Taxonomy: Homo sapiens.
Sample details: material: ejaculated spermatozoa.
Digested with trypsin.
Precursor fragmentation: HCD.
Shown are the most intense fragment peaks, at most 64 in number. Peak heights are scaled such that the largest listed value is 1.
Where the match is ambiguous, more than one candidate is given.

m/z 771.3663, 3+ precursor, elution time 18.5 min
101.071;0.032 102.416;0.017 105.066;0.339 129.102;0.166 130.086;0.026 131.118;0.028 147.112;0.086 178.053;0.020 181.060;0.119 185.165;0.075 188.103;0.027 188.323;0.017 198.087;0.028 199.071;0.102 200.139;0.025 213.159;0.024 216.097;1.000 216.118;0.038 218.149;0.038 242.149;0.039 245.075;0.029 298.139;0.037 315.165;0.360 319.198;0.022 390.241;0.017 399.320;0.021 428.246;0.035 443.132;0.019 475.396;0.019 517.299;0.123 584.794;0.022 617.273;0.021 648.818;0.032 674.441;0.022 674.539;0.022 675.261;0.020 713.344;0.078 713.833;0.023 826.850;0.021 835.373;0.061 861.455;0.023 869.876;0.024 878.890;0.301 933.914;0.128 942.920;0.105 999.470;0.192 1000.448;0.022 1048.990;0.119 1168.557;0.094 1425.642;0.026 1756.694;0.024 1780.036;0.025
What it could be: {"SQVLQSEDEQGSYGRMPTTAK": "99%"}
Modified residues: none | Formula: C95H154N28O37S | Monoisotopic mass: 2311.0750 Da | Error: +0.9 ppm | Backbone bonds with an ion: 13 of 20 | Protein: Probable E3 ubiquitin-protein ligase TRIML1 (TRIML1, Q8N9V2) | Species: Homo sapiens | Residues whose order the peaks leave open: S1-Q2, E7-D8, G11-Y13, G14-M16, P17-T18
Interpreted peaks: {"Q immonium": 101.071, "y1-H2O+": 129.102, "y1-NH3+": 130.086, "y1+": 147.112, "internal VL-CO": 185.165, "a2+": 188.103, "b2-H2O+": 198.087, "b2-NH3+": 199.071, "y2-H2O+": 200.139, "internal VL": 213.159, "b2+": 216.097, "y2+": 218.149, "internal LQ": 242.149, "internal ED": 245.075, "b3-NH3+": 298.139, "b3+": 315.165, "y3+": 319.198, "b4+": 428.246, "y5+": 517.299, "y11++": 584.794, "y12++": 648.818, "y13++": 713.344, "y15-NH3++": 826.850, "y15++": 835.373, "y8+": 861.455, "y16-H2O++": 869.876, "y16++": 878.890, "y17-H2O++": 933.914, "y17++": 942.920, "y18++": 999.470, "y19++": 1048.990, "y11+": 1168.557}